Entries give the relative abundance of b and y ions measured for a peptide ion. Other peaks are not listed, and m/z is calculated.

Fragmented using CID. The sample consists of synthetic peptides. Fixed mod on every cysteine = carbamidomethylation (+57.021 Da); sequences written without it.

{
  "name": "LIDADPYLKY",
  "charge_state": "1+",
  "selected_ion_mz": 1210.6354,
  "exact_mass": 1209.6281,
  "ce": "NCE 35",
  "mz_values": [413.24, 423.26, 528.27, 586.32, 625.32, 683.38, 788.38, 798.40, 869.44, 901.47, 984.47, 1029.56, 1097.55],
  "intensity_values": [1, 4, 6, 2, 1, 100, 47, 4, 16, 58, 8, 15, 1],
  "ann": ["b4", "y3", "b5", "y4", "b6", "y5", "b7", "y6", "y7", "b8", "y8", "b9", "y9"]
}

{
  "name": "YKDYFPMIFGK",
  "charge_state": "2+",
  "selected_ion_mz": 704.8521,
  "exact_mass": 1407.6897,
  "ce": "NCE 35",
  "mz_values": [204.13, 292.17, 298.17, 351.20, 359.17, 407.19, 420.23, 464.29, 473.21, 529.75, 559.27, 570.26, 595.33, 603.29, 623.32, 631.80, 692.38, 717.32, 814.38, 839.45, 945.42, 1002.51, 1058.50, 1117.54, 1205.57, 1245.63, 1262.59],
  "intensity_values": [1, 22, 1, 12, 1, 16, 1, 4, 1, 1, 1, 11, 3, 1, 24, 2, 64, 17, 2, 37, 3, 37, 15, 100, 7, 1, 3],
  "ann": ["y2", "b2", "y5^2", "y3", "b5^2", "b3", "y7^2", "y4", "b7^2", "b8^2", "y9^2", "b4", "y5", "b9^2", "y10^2", "b10^2", "y6", "b5", "b6", "y7", "b7", "y8", "b8", "y9", "b9", "y10", "b10"]
}

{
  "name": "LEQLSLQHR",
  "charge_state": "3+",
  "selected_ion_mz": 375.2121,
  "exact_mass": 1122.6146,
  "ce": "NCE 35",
  "mz_values": [156.59, 175.12, 243.13, 277.16, 312.18, 320.68, 440.24, 441.25, 475.26, 484.28, 505.77, 553.32, 571.31, 640.35, 684.39, 753.44, 812.45],
  "intensity_values": [1, 5, 49, 5, 12, 11, 14, 100, 1, 3, 54, 9, 3, 8, 1, 1, 1],
  "ann": ["y2^2", "y1", "b2", "y4^2", "y2", "y5^2", "y3", "y7^2", "b8^2", "b4", "y8^2", "y4", "b5", "y5", "b6", "y6", "b7"]
}

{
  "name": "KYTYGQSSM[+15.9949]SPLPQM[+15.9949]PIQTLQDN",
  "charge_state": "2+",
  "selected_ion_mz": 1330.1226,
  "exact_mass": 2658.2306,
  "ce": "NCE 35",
  "mz_values": [376.15, 393.21, 489.23, 556.28, 590.28, 613.30, 623.77, 680.32, 718.34, 741.36, 828.39, 831.42, 866.39, 915.42, 928.47, 1062.46, 1075.51, 1149.49, 1203.57, 1246.54, 1300.62, 1359.62, 1413.70, 1456.68, 1510.76, 1584.74, 1597.79, 1731.77, 1744.82, 1828.82, 1831.86, 1918.89, 1941.91],
  "intensity_values": [1, 1, 1, 2, 3, 1, 1, 1, 5, 4, 4, 1, 1, 2, 21, 10, 8, 18, 1, 2, 67, 100, 1, 2, 13, 15, 9, 28, 1, 1, 3, 3, 10],
  "ann": ["y3", "b3", "y4", "b4", "y5", "b5", "b11^2", "b12^2", "y6", "b6", "b7", "y7", "b15^2", "b8", "y8", "b9", "y9", "b10", "y10", "b11", "y11", "b12", "y12", "b13", "y13", "b14", "y14", "b15", "y15", "b16", "y16", "y17", "b17"]
}

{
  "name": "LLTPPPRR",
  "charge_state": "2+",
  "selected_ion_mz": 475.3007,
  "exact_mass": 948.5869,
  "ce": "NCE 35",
  "mz_values": [175.12, 227.18, 263.17, 311.69, 328.22, 331.22, 362.22, 388.24, 418.76, 425.28, 428.27, 522.33, 525.33, 619.38, 622.38, 723.43, 775.48, 836.51],
  "intensity_values": [7, 6, 6, 51, 7, 1, 33, 4, 100, 5, 3, 1, 9, 1, 18, 4, 9, 4],
  "ann": ["y1", "b2", "y4^2", "y5^2", "b3", "y2", "y6^2", "b7^2", "y7^2", "b4", "y3", "b5", "y4", "b6", "y5", "y6", "b7", "y7"]
}

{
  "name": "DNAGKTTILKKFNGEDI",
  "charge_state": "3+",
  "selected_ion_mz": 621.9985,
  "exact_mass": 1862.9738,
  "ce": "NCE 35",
  "mz_values": [230.08, 247.13, 294.14, 301.11, 358.14, 376.17, 401.21, 433.19, 457.75, 475.75, 486.23, 532.29, 547.24, 585.85, 587.28, 639.36, 659.38, 688.33, 689.88, 694.30, 716.40, 744.91, 753.93, 782.44, 801.41, 809.43, 817.96, 822.40, 866.95, 874.98, 914.49, 950.49, 1042.59, 1063.58, 1170.68, 1176.66, 1277.71, 1317.75],
  "intensity_values": [13, 14, 1, 9, 6, 1, 4, 2, 4, 7, 4, 21, 24, 17, 18, 5, 12, 19, 33, 12, 27, 20, 16, 92, 57, 100, 62, 22, 88, 2, 13, 15, 3, 8, 1, 1, 1, 1],
  "ann": ["b2", "y2", "b6^2", "b3", "b4", "y3", "b8^2", "y4", "b9^2", "y8^2", "b5", "y9^2", "y5", "b11^2", "b6", "y11^2", "b12^2", "b7", "y12^2", "y6", "b13^2", "b14^2", "y13^2", "y14^2", "b8", "b15^2", "y15^2", "y7", "b16^2", "y16^2", "b9", "y8", "b10", "y9", "b11", "y10", "y11", "b12"]
}

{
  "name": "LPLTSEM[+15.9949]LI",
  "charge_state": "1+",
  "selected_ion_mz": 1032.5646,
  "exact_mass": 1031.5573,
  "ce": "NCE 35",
  "mz_values": [324.23, 392.22, 425.28, 512.31, 521.26, 641.35, 709.34, 788.39, 822.43, 901.47, 919.48],
  "intensity_values": [2, 2, 9, 3, 5, 29, 17, 52, 14, 100, 46],
  "ann": ["b3", "y3", "b4", "b5", "y4", "b6", "y6", "b7", "y7", "b8", "y8"]
}

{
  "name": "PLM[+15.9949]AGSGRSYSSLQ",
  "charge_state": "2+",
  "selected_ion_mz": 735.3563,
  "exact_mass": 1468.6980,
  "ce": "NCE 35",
  "mz_values": [211.14, 260.16, 347.19, 358.18, 393.70, 429.22, 434.22, 437.22, 449.22, 486.24, 518.75, 521.25, 562.26, 573.27, 597.29, 605.78, 630.29, 630.29, 662.32, 684.32, 686.83, 786.39, 840.42, 873.42, 897.44, 984.47, 1036.49, 1041.50, 1112.53, 1123.52, 1210.55, 1259.57, 1323.64, 1372.65],
  "intensity_values": [2, 3, 2, 22, 3, 13, 3, 1, 2, 4, 8, 4, 23, 13, 47, 53, 21, 21, 100, 4, 10, 16, 3, 8, 14, 12, 29, 26, 24, 16, 13, 20, 12, 2],
  "ann": ["b2", "y2", "y3", "b3", "b8^2", "b4", "y4", "b9^2", "y8^2", "b5", "b10^2", "y10^2", "b11^2", "b6", "y5", "b12^2", "y12^2", "b7", "b13^2", "y6", "y13^2", "b8", "y7", "b9", "y8", "y9", "b10", "y10", "y11", "b11", "b12", "y12", "b13", "y13"]
}

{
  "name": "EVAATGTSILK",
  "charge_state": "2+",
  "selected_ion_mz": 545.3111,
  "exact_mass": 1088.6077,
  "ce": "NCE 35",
  "mz_values": [229.12, 260.20, 281.18, 300.16, 360.22, 371.19, 373.28, 395.74, 431.26, 460.31, 472.24, 529.26, 561.36, 618.38, 630.31, 717.34, 719.43, 790.47, 830.43, 861.50, 943.51, 960.57],
  "intensity_values": [14, 16, 1, 6, 4, 12, 10, 3, 20, 20, 20, 11, 13, 100, 2, 4, 98, 25, 24, 57, 12, 3],
  "ann": ["b2", "y2", "y5^2", "b3", "y7^2", "b4", "y3", "y8^2", "y9^2", "y4", "b5", "b6", "y5", "y6", "b7", "b8", "y7", "y8", "b9", "y9", "b10", "y10"]
}

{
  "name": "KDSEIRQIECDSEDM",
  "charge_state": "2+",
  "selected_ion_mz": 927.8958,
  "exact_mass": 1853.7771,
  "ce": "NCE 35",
  "mz_values": [331.16, 394.13, 429.23, 460.20, 481.16, 550.29, 573.29, 596.19, 630.31, 687.82, 698.30, 729.39, 731.34, 756.22, 795.86, 853.37, 857.45, 863.85, 885.26, 970.53, 998.34, 1099.57, 1126.40, 1259.60, 1282.50, 1374.63, 1395.59, 1461.66, 1524.63, 1590.71, 1611.66, 1726.69],
  "intensity_values": [1, 2, 3, 1, 3, 6, 20, 1, 6, 29, 8, 15, 9, 9, 30, 100, 15, 95, 15, 16, 5, 20, 2, 8, 6, 11, 6, 5, 1, 1, 11, 7],
  "ann": ["b3", "y3", "b7^2", "b4", "y4", "b9^2", "b5", "y5", "b10^2", "b11^2", "y11^2", "b6", "b12^2", "y6", "b13^2", "b14^2", "b7", "y14^2", "y7", "b8", "y8", "b9", "y9", "b10", "y10", "b11", "y11", "b12", "y12", "b13", "y13", "y14"]
}

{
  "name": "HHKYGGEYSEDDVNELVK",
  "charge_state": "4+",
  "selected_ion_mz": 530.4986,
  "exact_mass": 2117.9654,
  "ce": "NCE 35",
  "mz_values": [180.14, 189.43, 202.11, 208.44, 227.45, 246.18, 270.46, 275.13, 301.68, 312.16, 340.67, 351.21, 359.27, 396.84, 403.22, 405.19, 408.73, 435.18, 466.24, 473.53, 486.72, 488.31, 506.55, 544.56, 574.28, 587.58, 594.76, 602.35, 615.62, 625.27, 655.81, 661.31, 701.42, 709.78, 720.33, 748.84, 759.32, 777.35, 809.37, 816.34, 816.45, 858.88, 880.86, 922.93, 931.47, 937.40, 972.43, 1060.52],
  "intensity_values": [1, 1, 1, 1, 1, 3, 1, 1, 4, 1, 1, 10, 3, 3, 1, 1, 7, 11, 11, 24, 11, 10, 51, 3, 2, 7, 23, 71, 3, 26, 2, 2, 17, 100, 1, 1, 10, 1, 1, 8, 8, 1, 6, 1, 2, 11, 1, 1],
  "ann": ["y3^2", "b4^3", "b3^2", "b5^3", "b6^3", "y2", "b7^3", "b2", "y5^2", "b5^2", "b6^2", "y6^2", "y3", "b10^3", "b3", "b7^2", "y7^2", "b11^3", "y8^2", "b12^3", "b8^2", "y4", "b13^3", "b14^3", "y10^2", "b15^3", "b10^2", "y5", "y16^3", "b16^3", "y11^2", "y17^3", "y6", "b12^2", "y12^2", "y13^2", "b13^2", "y14^2", "b7", "b14^2", "y7", "y15^2", "b15^2", "y16^2", "y8", "b16^2", "b8", "y9"]
}

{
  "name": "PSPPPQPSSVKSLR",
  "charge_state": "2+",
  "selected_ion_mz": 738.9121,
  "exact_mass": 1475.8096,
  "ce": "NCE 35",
  "mz_values": [282.14, 288.20, 375.24, 379.20, 388.73, 437.26, 476.25, 501.29, 503.33, 549.82, 551.80, 595.31, 598.34, 602.40, 604.31, 646.87, 689.43, 690.39, 701.36, 776.46, 788.39, 873.52, 875.43, 974.49, 1001.57, 1098.63, 1102.59, 1189.62, 1195.68, 1292.73, 1302.71, 1379.76],
  "intensity_values": [1, 1, 1, 1, 1, 1, 1, 1, 1, 5, 1, 1, 8, 1, 1, 100, 1, 3, 1, 1, 1, 3, 1, 1, 1, 2, 1, 1, 2, 1, 1, 1],
  "ann": ["b3", "y2", "y3", "b4", "y7^2", "y8^2", "b5", "y9^2", "y4", "y10^2", "b11^2", "b12^2", "y11^2", "y5", "b6", "y12^2", "y6", "y13^2", "b7", "y7", "b8", "y8", "b9", "b10", "y9", "y10", "b11", "b12", "y11", "y12", "b13", "y13"]
}